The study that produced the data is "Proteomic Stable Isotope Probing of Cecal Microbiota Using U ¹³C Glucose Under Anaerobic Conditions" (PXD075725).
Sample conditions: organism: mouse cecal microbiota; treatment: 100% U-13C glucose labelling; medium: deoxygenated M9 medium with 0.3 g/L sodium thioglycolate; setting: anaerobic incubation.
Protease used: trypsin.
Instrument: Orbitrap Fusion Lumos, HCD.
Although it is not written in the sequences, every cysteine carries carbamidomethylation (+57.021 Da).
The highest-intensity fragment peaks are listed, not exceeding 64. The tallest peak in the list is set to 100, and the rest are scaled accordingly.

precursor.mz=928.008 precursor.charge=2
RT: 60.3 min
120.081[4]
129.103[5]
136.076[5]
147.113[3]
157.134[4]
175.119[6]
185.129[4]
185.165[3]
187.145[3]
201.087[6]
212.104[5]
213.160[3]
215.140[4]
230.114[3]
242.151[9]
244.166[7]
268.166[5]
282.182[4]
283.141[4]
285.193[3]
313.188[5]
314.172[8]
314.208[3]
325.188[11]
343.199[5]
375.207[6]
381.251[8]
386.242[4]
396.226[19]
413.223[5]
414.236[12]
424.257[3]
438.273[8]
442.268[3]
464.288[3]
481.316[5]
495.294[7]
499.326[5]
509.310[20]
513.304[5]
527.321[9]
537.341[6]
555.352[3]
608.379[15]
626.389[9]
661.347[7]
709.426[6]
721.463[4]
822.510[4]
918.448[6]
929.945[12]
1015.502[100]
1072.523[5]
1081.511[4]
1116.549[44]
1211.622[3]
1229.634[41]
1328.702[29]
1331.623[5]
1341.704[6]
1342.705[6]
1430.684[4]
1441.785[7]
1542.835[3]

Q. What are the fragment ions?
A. 175.119: y1; 661.347: y7; 918.448: y10; 1015.502: y11; 1116.549: y12; 1229.634: y13; 1328.702: y14; 1441.785: y15; 1542.835: y16; 185.129: b2; 242.151: b3; 313.188: b4; 414.236: b5; 527.321: b6; 626.389: b7; 1211.622: y13-18; 396.226: b5-18; 509.310: b6-18; 608.379: b7-18; 721.463: b8-18; 822.510: b9-18; 157.134: a2; 285.193: a4; 386.242: a5; 499.326: a6; 185.165: internal-IV-28; 187.145: internal-TI-28; 212.104: internal-GAT-18; 213.160: internal-IV; 215.140: internal-TI; 230.114: internal-GAT; 314.208: internal-TIV; 343.199: internal-LGAT

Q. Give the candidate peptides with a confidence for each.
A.
1. ALGATIVLTPGAEGMGGAIR (confidence 99%)
Another precursor seems to contribute: EALLVDEDQNELIMPK, charge 2, m/z 928.97; its peaks: 147.113: y1; 201.087: b2; 244.166: y2; 314.172: b3; 375.207: y3; 1331.623: y11; 1430.684: y12